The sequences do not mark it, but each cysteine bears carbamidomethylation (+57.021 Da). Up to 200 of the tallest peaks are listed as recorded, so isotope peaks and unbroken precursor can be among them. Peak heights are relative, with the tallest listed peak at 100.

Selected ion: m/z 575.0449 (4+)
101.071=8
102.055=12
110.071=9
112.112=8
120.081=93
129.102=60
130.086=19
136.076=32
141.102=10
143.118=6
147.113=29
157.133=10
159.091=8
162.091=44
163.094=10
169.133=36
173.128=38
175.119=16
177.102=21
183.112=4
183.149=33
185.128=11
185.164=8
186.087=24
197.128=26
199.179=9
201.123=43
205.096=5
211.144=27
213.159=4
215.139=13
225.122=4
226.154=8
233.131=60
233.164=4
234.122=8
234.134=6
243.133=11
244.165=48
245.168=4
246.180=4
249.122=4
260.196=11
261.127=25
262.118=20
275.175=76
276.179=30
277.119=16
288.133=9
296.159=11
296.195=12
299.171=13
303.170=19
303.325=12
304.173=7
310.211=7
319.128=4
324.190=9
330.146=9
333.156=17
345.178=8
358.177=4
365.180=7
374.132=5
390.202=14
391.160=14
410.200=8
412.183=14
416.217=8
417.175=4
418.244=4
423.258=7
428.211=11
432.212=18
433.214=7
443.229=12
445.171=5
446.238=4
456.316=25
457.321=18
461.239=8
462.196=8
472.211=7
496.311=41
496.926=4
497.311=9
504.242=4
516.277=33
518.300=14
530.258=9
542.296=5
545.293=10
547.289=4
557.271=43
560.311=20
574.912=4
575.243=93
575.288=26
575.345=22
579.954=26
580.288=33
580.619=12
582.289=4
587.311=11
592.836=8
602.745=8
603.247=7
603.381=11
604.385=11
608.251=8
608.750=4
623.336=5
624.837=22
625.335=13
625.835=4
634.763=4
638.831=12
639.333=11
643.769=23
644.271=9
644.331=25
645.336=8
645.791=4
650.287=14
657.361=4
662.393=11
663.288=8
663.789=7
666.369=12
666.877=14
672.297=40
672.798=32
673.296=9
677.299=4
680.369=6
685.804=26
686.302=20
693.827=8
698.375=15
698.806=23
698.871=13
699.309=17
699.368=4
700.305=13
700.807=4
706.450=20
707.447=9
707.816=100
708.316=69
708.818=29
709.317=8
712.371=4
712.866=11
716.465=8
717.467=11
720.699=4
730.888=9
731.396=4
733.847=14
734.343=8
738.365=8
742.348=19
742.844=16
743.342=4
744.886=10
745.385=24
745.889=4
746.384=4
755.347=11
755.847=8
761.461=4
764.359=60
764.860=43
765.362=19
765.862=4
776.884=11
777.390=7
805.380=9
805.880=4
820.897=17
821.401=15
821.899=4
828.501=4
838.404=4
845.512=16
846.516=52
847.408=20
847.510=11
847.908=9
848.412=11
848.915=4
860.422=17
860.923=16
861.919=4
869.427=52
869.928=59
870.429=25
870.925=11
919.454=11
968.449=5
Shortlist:
  M[Oxidation]LSIVPLLAGGGLFETGAGGSAPK and a potassium ion in place of a proton (+37.956 Da), position not fixed by the fragments (confidence 90%)
Interpreted peaks: [(120.081, "immonium F"), (129.102, "y1-H2O"), (130.086, "y1-NH3"), (147.113, "y1"), (186.087, "int. AGG"), (197.128, "b2-CH4SO"), (226.154, "y2-H2O"), (233.131, "a2"), (234.134, "a2 M+1"), (244.165, "y2"), (245.168, "y2 M+1"), (261.127, "b2"), (299.171, "int. LAGG"), (310.211, "int. IVP"), (330.146, "b3-H2O"), (443.229, "b4-H2O"), (461.239, "b4"), (496.311, "b5-CH4SO"), (497.311, "b5-CH4SO M+1"), (516.277, "y6"), (542.296, "b5-H2O"), (560.311, "b5"), (587.311, "y7"), (644.331, "y8"), (645.336, "y8 M+1"), (657.361, "b6"), (663.288, "y15-H2O^2"), (663.789, "y15-H2O^2 M+1"), (672.297, "y15^2"), (672.798, "y15^2 M+1"), (673.296, "y15^2 M+2"), (698.806, "y16-H2O^2"), (699.309, "y16-H2O^2 M+1"), (706.450, "b7-CH4SO"), (707.447, "b7-CH4SO M+1"), (707.816, "y16^2"), (708.316, "y16^2 M+1"), (708.818, "y16^2 M+2"), (709.317, "y16^2 M+3"), (745.385, "y9"), (746.384, "y9 M+1"), (755.347, "y17-H2O^2"), (755.847, "y17-H2O^2 M+1"), (764.359, "y17^2"), (764.860, "y17^2 M+1"), (765.362, "y17^2 M+2"), (765.862, "y17^2 M+3"), (820.897, "y18^2"), (821.401, "y18^2 M+1"), (821.899, "y18^2 M+2"), (860.422, "y19-H2O^2"), (860.923, "y19-H2O^2 M+1"), (869.427, "y19^2"), (869.928, "y19^2 M+1"), (870.429, "y19^2 M+2"), (870.925, "y19^2 M+3")]

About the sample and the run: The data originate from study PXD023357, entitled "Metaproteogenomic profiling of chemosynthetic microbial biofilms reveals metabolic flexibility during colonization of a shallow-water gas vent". Experimental condition: organism: microbial mat metagenome (Epsilon- and Gammaproteobacteria); material: filamentous microbial biofilm; setting: shallow-water marine gas vent, about 3 m depth; extract: total protein, Laemmli buffer and urea, in-gel trypsin digest; method: label-free nanoLC-MS/MS, C18, Q Exactive HF, data-dependent acquisition. Proteolysis: trypsin.